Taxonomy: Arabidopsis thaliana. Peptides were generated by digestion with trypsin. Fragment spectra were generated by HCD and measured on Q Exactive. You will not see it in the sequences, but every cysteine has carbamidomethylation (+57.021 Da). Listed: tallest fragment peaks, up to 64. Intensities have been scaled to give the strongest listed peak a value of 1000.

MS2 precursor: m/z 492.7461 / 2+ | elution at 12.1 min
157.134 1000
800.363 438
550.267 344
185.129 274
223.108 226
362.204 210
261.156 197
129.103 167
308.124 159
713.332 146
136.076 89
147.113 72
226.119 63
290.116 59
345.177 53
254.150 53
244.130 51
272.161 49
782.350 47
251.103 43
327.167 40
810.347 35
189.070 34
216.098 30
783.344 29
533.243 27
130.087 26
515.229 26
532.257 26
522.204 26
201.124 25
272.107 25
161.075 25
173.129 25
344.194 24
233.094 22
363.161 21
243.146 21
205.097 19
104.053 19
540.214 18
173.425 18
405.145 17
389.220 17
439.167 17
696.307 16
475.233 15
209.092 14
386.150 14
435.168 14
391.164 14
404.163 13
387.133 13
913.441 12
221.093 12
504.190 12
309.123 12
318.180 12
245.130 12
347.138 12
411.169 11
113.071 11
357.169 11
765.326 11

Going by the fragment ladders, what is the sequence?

At charge 2+, a precursor m/z of 492.7461 gives a neutral mass of 983.478 Da.

Series: y; read from: C-terminus; start: water plus a proton (19.018):
y1 147.113: +128.095 = K
y2 261.156: +114.043 = N
y3 362.204: +101.048 = T
y5 550.267: +188.063 = a gap (could be G + M, or S + T, in either order)
y6 713.332: +163.065 = Y
y7 800.363: +87.031 = S
y8 913.441: +113.078 = L/I
Intact peptide (MH+) less the final y ion: 71.04 = A

b series | from N-terminus | start H+ (1.007):
b2 185.129: +184.122 = a gap (could be A + L/I, in either order)
b3 272.161: +87.032 = S

Combined: ALSY[gap 188.063]TNK. These steps give only the mass of each gap. L stands for leucine or isoleucine, which have the same mass.

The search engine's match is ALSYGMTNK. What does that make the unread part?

The gap of 188.063 is GM, calculated 188.062.
Total: 983.475 Da calculated, 983.478 Da from the precursor.

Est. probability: 99%
What each peak is: 157.134 -> a2, 800.363 -> y7, 550.267 -> y5, 185.129 -> b2, 223.108 -> int SY-CO, 362.204 -> y3, 261.156 -> y2, 129.103 -> y1-H2O, 308.124 -> int SYG, 713.332 -> y6, 136.076 -> imm(Y), 147.113 -> y1, 290.116 -> int GMT, 345.177 -> y3-NH3, 254.150 -> b3-H2O, 244.130 -> y2-NH3, 272.161 -> b3, 782.350 -> y7-H2O, 251.103 -> int SY, 189.070 -> int GM, 216.098 -> int TN, 783.344 -> y7-NH3, 533.243 -> y5-NH3, 130.087 -> y1-NH3, 532.257 -> y5-H2O, 201.124 -> int LS, 272.107 -> int GMT-H2O, 161.075 -> int GM-CO, 173.129 -> int LS-CO, 344.194 -> y3-H2O, 233.094 -> int MT, 243.146 -> y2-H2O, 104.053 -> imm(M), 439.167 -> int SYGM, 696.307 -> y6-NH3, 475.233 -> y4-H2O, 404.163 -> int GMTN, 913.441 -> y8, 221.093 -> int YG, 347.138 -> int MTN, 357.169 -> y6²⁺